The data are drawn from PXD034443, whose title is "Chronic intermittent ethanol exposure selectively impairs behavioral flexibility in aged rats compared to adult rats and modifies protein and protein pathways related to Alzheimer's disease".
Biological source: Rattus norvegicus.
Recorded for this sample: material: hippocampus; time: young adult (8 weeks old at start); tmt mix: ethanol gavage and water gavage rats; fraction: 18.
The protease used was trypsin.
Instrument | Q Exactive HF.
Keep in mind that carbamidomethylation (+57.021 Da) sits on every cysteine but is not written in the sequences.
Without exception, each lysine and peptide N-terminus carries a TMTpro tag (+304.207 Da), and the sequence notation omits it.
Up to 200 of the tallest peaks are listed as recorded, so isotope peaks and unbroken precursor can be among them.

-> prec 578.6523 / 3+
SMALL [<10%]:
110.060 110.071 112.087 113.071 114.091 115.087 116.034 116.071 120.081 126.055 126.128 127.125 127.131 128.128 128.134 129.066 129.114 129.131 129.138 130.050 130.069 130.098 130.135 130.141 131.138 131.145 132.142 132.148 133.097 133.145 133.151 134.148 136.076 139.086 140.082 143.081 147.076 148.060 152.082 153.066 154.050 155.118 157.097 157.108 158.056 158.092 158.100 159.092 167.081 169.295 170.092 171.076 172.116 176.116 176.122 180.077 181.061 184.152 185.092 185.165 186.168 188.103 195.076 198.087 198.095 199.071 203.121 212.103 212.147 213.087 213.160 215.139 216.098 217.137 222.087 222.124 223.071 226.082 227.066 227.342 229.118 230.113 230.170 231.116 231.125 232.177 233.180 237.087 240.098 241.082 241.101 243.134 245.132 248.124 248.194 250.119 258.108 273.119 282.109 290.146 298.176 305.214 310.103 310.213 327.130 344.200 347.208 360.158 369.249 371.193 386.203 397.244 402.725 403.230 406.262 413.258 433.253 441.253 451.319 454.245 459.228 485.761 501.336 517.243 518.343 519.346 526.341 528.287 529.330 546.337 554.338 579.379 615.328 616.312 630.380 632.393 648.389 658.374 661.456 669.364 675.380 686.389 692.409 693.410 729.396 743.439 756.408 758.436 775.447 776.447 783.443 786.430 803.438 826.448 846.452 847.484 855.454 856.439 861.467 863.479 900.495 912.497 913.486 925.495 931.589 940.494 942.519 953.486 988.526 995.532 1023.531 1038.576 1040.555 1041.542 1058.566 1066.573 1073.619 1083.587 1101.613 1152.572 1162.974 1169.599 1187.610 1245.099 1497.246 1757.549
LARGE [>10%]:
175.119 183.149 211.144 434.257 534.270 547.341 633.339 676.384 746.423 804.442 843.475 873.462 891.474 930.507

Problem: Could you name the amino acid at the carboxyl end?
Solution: R, arginine.

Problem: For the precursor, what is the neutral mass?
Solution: The neutral mass is 1732.935 Da, from (m/z − 1.00728) × 3.

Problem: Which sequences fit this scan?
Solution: EIEQSPLVMLDR
Confidence: confident
Next best: none

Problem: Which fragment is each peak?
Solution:
175.119 → y(1)
290.146 → y(2)
403.230 → y(3)
534.270 → y(4)
633.339 → y(5)
746.423 → y(6)
843.475 → y(7)
930.507 → y(8)
1058.566 → y(9)
1187.610 → y(10)
434.257 → b(1)
547.341 → b(2)
676.384 → b(3)
804.442 → b(4)
891.474 → b(5)
988.526 → b(6)
1101.613 → b(7)
157.108 → y(1)-H2O
158.092 → y(1)-NH3
273.119 → y(2)-NH3
386.203 → y(3)-NH3
517.243 → y(4)-NH3
615.328 → y(5)-H2O
616.312 → y(5)-NH3
729.396 → y(6)-NH3
826.448 → y(7)-NH3
912.497 → y(8)-H2O
913.486 → y(8)-NH3
1040.555 → y(9)-H2O
1041.542 → y(9)-NH3
1169.599 → y(10)-H2O
529.330 → b(2)-H2O
658.374 → b(3)-H2O
786.430 → b(4)-H2O
873.462 → b(5)-H2O
406.262 → a(1)
519.346 → a(2)
648.389 → a(3)
776.447 → a(4)
863.479 → a(5)
1073.619 → a(7)
157.097 → int. SP-CO
167.081 → int. SP-H2O
183.149 → int. PL-CO
185.092 → int. SP
185.165 → int. LV-CO
188.103 → int. QS-CO
198.087 → int. QS-H2O
203.121 → int. VM-CO
211.144 → int. PL
213.160 → int. LV
215.139 → int. IE-CO
216.098 → int. QS
217.137 → int. ML-CO
229.118 → int. LD
230.113 → int. EQ-CO
231.116 → int. VM
240.098 → int. EQ-H2O
243.134 → int. IE
245.132 → int. ML
258.108 → int. EQ
298.176 → int. SPL
310.213 → int. PLV
344.200 → int. LVM
360.158 → int. MLD
371.193 → int. IEQ
397.244 → int. SPLV
441.253 → int. PLVM
459.228 → int. VMLD
554.338 → int. PLVML
669.364 → int. PLVMLD
112.087 → immonium R-NH3
129.114 → immonium R
305.214 → tag ion
126.128 → reporter ion
127.125 → reporter ion
127.131 → reporter ion
128.128 → reporter ion
128.134 → reporter ion
129.131 → reporter ion
129.138 → reporter ion
130.135 → reporter ion
130.141 → reporter ion
131.138 → reporter ion
131.145 → reporter ion
132.142 → reporter ion
132.148 → reporter ion
133.145 → reporter ion
133.151 → reporter ion
134.148 → reporter ion
176.122 → y(1) iso1
184.152 → int. PL-CO iso1
186.168 → int. LV-CO iso1
212.147 → int. PL iso1
241.101 → int. EQ-H2O iso1

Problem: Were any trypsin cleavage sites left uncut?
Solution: There are none.

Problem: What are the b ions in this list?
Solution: b1, b2, b3, b4, b5, b6 and b7.